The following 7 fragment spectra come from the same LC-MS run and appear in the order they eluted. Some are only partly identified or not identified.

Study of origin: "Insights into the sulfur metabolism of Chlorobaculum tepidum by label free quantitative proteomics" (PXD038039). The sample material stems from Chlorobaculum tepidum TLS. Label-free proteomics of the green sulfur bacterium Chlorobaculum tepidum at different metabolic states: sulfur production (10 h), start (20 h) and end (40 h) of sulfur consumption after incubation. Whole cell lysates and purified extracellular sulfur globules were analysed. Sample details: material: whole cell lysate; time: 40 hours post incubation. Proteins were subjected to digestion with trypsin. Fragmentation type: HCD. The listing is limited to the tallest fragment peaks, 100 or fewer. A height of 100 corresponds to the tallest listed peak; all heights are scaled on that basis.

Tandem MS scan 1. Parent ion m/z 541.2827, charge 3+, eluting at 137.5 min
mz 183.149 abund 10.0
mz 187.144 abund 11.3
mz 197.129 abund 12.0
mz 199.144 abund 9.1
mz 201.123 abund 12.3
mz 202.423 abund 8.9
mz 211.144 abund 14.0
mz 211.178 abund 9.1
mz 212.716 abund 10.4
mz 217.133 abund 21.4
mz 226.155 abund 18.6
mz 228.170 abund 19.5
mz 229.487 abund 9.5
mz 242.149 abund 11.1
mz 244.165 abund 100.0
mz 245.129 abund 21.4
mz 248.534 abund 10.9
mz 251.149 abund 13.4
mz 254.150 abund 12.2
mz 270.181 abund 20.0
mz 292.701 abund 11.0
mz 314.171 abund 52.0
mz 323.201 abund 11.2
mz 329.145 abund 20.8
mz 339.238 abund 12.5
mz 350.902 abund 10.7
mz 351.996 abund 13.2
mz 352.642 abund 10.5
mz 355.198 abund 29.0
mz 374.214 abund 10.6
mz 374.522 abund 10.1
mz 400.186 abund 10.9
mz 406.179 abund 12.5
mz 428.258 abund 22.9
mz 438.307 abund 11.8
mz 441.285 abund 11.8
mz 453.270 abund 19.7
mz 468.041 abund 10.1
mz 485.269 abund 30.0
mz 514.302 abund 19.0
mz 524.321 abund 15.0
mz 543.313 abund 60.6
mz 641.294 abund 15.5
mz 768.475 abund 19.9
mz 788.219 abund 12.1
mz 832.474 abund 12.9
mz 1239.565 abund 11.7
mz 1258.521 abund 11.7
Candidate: VKLPFM[Oxidation]ESMGLEPK (50%) / VKLPFMESM[Oxidation]GLEPK (40%)
The site of the modification is ambiguous.
From protein: arsenite-transporting ATPase (CT0980, Q8KDR5)
Peak annotations under the best match: 244.165 y2, 543.313 y5, 355.198 y3-18, 228.170 b2, 226.155 y2-18, 641.294 y11^2+, 211.144 b2-17, 339.238 KLP internal, 438.307 b4

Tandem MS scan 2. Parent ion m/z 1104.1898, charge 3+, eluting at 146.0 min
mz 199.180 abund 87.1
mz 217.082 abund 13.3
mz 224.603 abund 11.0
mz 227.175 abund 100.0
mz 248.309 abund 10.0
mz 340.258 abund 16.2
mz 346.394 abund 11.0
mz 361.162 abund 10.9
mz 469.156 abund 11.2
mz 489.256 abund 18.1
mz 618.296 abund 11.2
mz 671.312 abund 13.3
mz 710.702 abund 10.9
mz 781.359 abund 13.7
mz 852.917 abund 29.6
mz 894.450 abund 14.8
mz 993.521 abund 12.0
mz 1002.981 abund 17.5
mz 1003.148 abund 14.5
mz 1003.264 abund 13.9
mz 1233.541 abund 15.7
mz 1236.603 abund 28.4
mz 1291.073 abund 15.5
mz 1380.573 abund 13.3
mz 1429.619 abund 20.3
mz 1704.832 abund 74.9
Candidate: IILLDYDESEDYHPQKDNEVLYEWQR (90%)
Modified residues: none
Mass error: +0.3 ppm
From protein: ATPase AAA-type core domain-containing protein (CT0993, Q8KDQ2)
Peak annotations: 227.175 b2, 199.180 a2, 1704.832 y13, 852.917 y13^2+, 1236.603 y9, 1429.619 y22^2+, 489.256 y3, 1002.981 y15^2+, 340.258 b3, 894.450 y6, 781.359 y5, 217.082 ES internal, 993.521 y7, 618.296 y4

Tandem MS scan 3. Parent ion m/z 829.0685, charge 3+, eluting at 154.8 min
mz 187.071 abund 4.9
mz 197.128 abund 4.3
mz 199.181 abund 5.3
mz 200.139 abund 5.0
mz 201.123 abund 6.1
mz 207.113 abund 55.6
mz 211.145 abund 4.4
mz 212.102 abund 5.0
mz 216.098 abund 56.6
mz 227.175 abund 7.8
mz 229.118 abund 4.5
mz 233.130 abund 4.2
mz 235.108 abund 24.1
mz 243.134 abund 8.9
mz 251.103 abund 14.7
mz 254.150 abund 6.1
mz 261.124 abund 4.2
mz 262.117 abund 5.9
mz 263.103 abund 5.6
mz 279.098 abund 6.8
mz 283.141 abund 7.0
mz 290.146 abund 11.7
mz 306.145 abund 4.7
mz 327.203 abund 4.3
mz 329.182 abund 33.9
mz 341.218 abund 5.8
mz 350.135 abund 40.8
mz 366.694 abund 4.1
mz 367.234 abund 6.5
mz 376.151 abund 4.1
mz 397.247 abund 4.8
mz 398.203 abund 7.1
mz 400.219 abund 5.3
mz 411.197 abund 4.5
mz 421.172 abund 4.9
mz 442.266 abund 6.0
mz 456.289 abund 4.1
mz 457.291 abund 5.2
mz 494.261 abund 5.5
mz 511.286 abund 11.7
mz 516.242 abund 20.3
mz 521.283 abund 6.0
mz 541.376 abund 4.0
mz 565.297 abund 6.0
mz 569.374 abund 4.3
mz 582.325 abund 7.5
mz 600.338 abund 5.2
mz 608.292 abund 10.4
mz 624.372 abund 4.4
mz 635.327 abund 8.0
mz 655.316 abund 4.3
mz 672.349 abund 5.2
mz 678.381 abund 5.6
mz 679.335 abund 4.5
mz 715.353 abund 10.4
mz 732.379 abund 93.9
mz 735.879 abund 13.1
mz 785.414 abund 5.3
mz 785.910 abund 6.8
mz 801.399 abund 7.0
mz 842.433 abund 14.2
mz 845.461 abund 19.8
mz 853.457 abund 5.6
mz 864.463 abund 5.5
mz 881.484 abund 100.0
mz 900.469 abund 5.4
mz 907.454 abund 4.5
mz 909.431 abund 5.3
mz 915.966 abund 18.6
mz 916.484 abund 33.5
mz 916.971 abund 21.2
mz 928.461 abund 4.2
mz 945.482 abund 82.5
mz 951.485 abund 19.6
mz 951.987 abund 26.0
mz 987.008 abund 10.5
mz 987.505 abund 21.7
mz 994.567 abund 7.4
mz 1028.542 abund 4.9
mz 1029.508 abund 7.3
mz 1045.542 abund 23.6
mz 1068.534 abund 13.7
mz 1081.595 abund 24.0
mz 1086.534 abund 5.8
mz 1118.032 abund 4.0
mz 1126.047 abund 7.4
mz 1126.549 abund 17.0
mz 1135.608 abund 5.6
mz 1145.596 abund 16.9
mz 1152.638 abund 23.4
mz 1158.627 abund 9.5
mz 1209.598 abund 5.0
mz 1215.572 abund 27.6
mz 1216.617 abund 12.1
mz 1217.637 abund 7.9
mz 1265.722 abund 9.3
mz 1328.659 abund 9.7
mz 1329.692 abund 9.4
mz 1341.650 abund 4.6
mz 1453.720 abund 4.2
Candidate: SFDYAAFNVLMQNQAIRPEDR (99%)
Modified residues: none
Mass error: -0.8 ppm
From protein: Maltokinase (treS, Q8KAR7)
Peak annotations: 207.113 a2, 350.135 b3, 951.987 y16^2+ 13C, 235.108 b2, 987.505 y17^2+ 13C, 516.242 y4, 951.485 y16^2+, 915.966 y15^2+, 1126.549 y19^2+ 13C, 842.433 y14^2+, 1068.534 y18^2+, 735.879 y12^2+, 290.146 y2, 987.008 y17^2+, 1126.047 y19^2+, 672.349 y5, 1209.598 y10-17, 421.172 DYAA internal, 306.145 YAA internal, 907.454 y15-17^2+, 679.335 y11^2+, 327.203 NVL internal, 655.316 y5-17, 1453.720 y12-17
Probably mixed in: TNILASIPVGEAM[Oxidation]LGR/2 at m/z 829.45, with 216.098 b2, 329.182 b3, 442.266 b4, 600.338 b6, 945.482 y9, 1145.596 y11

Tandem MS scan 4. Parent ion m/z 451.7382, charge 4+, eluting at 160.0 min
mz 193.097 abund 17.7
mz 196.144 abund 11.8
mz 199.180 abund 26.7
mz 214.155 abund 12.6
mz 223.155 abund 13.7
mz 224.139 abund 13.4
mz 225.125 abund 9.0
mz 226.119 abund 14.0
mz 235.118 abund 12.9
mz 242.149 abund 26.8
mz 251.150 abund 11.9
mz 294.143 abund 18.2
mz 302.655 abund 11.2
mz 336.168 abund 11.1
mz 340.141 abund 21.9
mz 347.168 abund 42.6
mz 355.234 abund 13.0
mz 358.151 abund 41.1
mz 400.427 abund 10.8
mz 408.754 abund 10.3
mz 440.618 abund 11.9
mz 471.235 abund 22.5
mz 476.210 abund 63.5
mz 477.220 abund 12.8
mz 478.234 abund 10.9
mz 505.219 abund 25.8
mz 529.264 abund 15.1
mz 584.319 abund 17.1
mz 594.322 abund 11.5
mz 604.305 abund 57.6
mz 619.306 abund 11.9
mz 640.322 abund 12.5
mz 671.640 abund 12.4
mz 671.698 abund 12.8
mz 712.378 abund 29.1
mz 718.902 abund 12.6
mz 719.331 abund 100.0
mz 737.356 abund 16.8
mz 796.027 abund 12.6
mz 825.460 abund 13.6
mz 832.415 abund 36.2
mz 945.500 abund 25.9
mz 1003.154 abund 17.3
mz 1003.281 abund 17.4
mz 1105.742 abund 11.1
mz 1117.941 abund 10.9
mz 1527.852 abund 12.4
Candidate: FGYHIIQLIDKEGDR (99%)
Modified residues: none
Mass error: -4.3 ppm
From protein: Peptidyl-prolyl cis-trans isomerase SurA (surA, Q8KAA2)
Peak annotations: 719.331 y6, 476.210 y4, 604.305 y5, 347.168 y3, 358.151 GYH internal, 832.415 y7, 242.149 IQ internal, 945.500 y8, 505.219 b4, 471.235 GYHI internal, 294.143 y5-17^2+, 223.155 HI-28 internal, 355.234 IIQ internal, 214.155 IQ-28 internal, 718.902 y12^2+, 251.150 HI internal, 302.655 y5^2+

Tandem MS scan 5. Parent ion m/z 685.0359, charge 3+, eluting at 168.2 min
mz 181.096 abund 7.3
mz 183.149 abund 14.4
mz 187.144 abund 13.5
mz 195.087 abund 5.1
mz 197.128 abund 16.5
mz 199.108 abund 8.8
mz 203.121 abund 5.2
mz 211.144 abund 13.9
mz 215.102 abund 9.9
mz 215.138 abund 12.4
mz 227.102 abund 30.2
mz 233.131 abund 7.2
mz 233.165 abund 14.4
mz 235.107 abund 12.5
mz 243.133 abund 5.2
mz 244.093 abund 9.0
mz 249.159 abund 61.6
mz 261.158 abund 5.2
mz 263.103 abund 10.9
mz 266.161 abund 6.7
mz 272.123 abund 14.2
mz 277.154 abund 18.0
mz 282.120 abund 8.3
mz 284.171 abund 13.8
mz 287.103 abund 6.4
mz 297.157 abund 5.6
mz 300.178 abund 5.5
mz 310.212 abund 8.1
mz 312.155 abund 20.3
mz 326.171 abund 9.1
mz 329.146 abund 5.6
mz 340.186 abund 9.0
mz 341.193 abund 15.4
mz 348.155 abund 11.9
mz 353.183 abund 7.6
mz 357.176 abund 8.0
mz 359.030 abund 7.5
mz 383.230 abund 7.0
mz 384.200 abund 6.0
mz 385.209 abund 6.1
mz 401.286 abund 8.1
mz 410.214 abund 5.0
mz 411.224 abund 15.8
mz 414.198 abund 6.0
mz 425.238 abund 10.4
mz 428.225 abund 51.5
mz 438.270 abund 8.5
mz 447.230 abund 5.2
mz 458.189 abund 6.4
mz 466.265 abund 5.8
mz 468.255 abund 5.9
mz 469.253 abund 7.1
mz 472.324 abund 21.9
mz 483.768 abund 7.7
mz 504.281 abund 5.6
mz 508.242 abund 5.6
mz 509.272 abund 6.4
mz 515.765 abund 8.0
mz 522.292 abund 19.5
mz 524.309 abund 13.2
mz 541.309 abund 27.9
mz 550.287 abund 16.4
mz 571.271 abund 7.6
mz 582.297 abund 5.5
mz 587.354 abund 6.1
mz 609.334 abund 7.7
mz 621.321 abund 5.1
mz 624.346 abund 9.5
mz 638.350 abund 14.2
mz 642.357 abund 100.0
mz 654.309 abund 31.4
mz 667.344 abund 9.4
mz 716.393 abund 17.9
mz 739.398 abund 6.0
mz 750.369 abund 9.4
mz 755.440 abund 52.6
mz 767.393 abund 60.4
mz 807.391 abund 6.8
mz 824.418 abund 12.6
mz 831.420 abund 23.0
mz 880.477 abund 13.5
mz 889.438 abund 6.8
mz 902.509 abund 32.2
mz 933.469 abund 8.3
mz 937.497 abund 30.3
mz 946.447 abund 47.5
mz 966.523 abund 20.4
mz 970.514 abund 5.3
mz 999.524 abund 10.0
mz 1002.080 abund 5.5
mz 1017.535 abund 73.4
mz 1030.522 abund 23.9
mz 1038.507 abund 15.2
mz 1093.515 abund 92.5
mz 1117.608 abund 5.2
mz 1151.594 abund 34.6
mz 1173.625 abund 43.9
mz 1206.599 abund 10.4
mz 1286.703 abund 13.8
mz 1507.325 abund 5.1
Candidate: IPVDVNELGVDFLTISGHK (99%)
Modified residues: none
Mass error: -1.6 ppm
From protein: cysteine desulfurase (iscS, Q8KB03)
Peak annotations: 642.357 y6, 1017.535 y9, 767.393 b7, 755.440 y7, 428.225 y4, 1173.625 y11, 1151.594 b11, 902.509 y8, 654.309 PVDVNE internal, 937.497 b9, 541.309 y5, 312.155 PVD internal, 197.128 PV internal, 550.287 y10-17^2+, 411.224 PVDV internal, 341.193 y3, 183.149 a2, 233.165 FL-28 internal, 272.123 GVD internal, 638.350 b6, 211.144 b2, 1286.703 y12, 284.171 y2, 880.477 b8, 187.144 LT-28 internal, 524.309 b5, 235.107 DF-28 internal, 215.138 LT internal, 263.103 DF internal, 425.238 b4, 999.524 y9-18, 215.102 VD internal, 624.346 y6-18, 750.369 b7-17, 244.093 NE internal, 282.120 SGH internal, 310.212 b3, 357.176 NEL internal, 266.161 y2-18, 458.189 DVNE internal, 509.272 y9^2+, 385.209 LGVD internal, 414.198 NELG internal, 739.398 a7, 329.146 DVN internal, 970.514 y18^2+, 243.133 EL internal, 261.158 FL internal, 621.321 b6-17, 195.087 GH internal, 410.214 y4-18

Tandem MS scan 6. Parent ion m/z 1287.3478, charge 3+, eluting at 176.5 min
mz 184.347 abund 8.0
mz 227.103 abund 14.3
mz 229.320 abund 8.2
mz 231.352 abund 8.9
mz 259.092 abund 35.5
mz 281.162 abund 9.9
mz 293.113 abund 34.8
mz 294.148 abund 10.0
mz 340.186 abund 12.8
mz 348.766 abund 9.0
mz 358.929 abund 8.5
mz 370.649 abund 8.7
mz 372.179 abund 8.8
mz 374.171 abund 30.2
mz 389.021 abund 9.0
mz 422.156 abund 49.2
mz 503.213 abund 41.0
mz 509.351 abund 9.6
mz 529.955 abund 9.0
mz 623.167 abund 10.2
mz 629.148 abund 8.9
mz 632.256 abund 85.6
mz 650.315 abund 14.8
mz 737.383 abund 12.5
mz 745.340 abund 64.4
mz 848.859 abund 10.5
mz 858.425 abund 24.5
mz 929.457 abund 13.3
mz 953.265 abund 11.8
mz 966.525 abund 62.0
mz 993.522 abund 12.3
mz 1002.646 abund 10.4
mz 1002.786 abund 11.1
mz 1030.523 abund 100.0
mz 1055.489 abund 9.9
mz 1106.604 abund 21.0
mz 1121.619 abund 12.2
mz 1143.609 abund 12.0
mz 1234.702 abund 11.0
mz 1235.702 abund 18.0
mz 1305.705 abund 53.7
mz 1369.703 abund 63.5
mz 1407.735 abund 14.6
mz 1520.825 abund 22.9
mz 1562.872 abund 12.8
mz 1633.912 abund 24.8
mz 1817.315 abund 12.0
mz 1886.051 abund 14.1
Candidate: [Gln->pyro-Glu]-QVYEELLASGAIKPKPEIDEALLPELPPSVQEVM[Oxidation]K (90%)
Modified residues: cyclisation to pyroglutamate on the N-terminus and oxidation on M34
Mass error: -0.0 ppm
From protein: Citrate lyase, subunit2 (CT1088, Q8KDG2)
Peak annotations: 1030.523 y9, 632.256 b5, 745.340 b6, 1369.703 y12, 966.525 b18-18^2+, 1305.705 y12-64, 422.156 YEE internal, 503.213 b4, 259.092 EE internal, 293.113 YE internal, 374.171 b3, 858.425 b7, 650.315 y5, 227.103 PE internal, 929.457 b8, 340.186 PEI internal, 1143.609 y10, 294.148 y2, 372.179 EEL internal

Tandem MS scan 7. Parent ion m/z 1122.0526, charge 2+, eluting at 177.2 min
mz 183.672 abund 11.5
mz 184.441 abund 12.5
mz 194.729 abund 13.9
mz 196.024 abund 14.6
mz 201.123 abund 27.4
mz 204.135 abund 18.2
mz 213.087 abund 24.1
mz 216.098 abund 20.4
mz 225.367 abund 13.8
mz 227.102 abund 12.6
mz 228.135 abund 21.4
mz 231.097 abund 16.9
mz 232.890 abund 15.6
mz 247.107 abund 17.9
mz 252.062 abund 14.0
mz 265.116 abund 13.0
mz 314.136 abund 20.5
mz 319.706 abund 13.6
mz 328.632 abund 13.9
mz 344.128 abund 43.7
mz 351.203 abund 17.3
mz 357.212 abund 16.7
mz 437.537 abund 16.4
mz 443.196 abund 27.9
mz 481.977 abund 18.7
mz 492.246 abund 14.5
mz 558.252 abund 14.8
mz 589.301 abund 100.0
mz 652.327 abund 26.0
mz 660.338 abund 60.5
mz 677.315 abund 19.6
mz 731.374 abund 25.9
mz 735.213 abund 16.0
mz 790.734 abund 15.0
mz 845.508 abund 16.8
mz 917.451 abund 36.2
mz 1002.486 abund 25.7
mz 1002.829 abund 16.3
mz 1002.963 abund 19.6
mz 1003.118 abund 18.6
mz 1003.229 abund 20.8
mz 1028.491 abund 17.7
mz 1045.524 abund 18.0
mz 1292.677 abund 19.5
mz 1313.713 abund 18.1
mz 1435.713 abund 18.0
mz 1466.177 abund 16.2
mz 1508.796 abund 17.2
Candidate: SIYTETLNYIQWAAPDMVK (90%)
Modified residues: none
Mass error: -3.3 ppm
From protein: Ribonuclease G (cafA, Q8KAA6)
Peak annotations: 589.301 y5, 660.338 y6, 344.128 PDM internal, 917.451 y8, 443.196 PDMV internal, 201.123 b2, 652.327 y11-18^2+, 731.374 y7, 677.315 b6-18, 1045.524 y9, 1435.713 y12, 1028.491 y9-17, 492.246 y4